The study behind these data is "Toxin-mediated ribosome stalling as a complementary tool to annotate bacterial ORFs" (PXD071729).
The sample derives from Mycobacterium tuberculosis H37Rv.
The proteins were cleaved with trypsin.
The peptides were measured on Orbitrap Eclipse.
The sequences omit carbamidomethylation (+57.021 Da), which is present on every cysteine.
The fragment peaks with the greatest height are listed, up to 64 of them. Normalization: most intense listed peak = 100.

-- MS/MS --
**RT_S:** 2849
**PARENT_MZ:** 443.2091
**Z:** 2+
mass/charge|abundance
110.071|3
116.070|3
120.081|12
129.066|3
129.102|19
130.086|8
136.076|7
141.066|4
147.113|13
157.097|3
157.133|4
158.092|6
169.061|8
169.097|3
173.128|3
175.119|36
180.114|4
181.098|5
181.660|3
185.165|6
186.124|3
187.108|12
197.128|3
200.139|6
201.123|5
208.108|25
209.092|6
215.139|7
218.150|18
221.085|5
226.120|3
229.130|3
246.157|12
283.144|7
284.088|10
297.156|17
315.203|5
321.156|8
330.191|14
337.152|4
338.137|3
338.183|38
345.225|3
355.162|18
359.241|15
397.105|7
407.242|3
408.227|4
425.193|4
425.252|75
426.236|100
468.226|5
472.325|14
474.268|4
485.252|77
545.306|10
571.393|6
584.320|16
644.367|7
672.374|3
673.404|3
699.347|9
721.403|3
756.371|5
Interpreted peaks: Imm-F 120.081, Imm-Y 136.076, y1-17 158.092, b2-18 169.061, y1 175.119, b3-18 284.088, y2-17 321.156, y2 338.183, y3-17 468.226, y3 485.252, y4 584.320, y5 699.347, y6 756.371
Candidate peptides:
* EGDVFYR (confident)
Calculated mass: 884.4028 Da
Precursor error: +0.9 ppm
Explained intensity: 31%
Backbone bonds with an ion: 6 of 6
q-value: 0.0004
Taxon: Mycobacterium tuberculosis
Measured neutral mass: 884.404 Da
Order not shown by the fragments: none